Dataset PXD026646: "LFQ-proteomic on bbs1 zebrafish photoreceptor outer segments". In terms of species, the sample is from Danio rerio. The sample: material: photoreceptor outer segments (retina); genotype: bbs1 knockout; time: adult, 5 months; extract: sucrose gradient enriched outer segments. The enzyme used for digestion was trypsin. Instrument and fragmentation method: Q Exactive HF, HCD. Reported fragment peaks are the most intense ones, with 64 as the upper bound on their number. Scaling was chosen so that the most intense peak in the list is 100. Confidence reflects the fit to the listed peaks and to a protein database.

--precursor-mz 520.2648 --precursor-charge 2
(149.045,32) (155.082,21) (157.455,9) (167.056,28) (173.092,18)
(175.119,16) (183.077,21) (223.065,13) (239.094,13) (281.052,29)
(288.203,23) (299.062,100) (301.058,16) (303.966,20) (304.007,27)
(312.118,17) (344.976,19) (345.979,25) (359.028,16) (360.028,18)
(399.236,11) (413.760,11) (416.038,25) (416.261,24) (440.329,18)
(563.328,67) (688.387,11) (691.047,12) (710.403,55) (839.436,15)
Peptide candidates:
1) EAEFFQLR: firm
Chemical formula: C48H70N12O14 | Monoisotopic mass: 1038.5134 Da | Precursor mass error: +1.5 ppm | Protein: BTB/POZ domain-containing protein KCTD12.1 (kctd12.1, Q804Q4) | Residues: 104-111 | Species: Danio rerio
Marked peaks: a2 = 173.092; y1 = 175.119; b2-18 = 183.077; y2 = 288.203; b3-18 = 312.118; y3-17 = 399.236; y3 = 416.261; y4 = 563.328; y5 = 710.403; y6 = 839.436